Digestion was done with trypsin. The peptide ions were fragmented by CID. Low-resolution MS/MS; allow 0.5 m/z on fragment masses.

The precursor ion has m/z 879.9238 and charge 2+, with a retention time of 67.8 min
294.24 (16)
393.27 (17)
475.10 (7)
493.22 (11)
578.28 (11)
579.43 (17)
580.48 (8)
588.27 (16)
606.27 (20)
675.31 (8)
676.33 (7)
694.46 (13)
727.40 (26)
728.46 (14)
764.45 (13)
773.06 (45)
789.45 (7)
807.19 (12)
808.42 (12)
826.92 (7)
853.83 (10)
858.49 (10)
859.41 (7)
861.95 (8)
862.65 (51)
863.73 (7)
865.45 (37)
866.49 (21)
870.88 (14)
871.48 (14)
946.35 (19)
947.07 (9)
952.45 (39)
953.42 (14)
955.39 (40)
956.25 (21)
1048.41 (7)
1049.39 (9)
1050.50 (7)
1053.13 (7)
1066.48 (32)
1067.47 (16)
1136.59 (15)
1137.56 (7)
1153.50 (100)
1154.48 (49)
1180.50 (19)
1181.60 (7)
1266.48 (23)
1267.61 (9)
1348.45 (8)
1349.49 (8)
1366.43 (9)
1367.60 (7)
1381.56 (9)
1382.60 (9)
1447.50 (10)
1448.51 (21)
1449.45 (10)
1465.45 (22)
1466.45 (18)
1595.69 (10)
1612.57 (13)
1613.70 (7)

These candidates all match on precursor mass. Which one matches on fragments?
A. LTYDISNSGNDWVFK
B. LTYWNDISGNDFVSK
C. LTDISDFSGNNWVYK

A
Ion matches (b and y): 19 for A, 5 for B and 4 for C.

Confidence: 99%
Peak annotations: 1153.50 = y10, 1154.48 = y10 isotope, 773.06 = y13(2+), 952.45 = y8, 865.45 = y7, 1066.48 = y9, 1266.48 = y11, 866.49 = y7 isotope, 606.27 = b5, 1180.50 = b11, 579.43 = y4, 393.27 = y3, 294.24 = y2, 1067.47 = y9 isotope, 588.27 = b5-18, 953.42 = y8 isotope, 870.88 = p-18(2+), 1612.57 = b14, 694.46 = y5, 808.42 = y6, 493.22 = b4, 578.28 = a5, 1595.69 = b14-17, 1267.61 = y11 isotope, 1381.56 = y12, 1382.60 = y12 isotope, 1049.39 = y9-17, 675.31 = b6-18, 580.48 = y4 isotope, 1349.49 = b12-17, 789.45 = b7-18, 1050.50 = y9-17 isotope, 1613.70 = b14 isotope, 1181.60 = b11 isotope, 475.10 = b4-18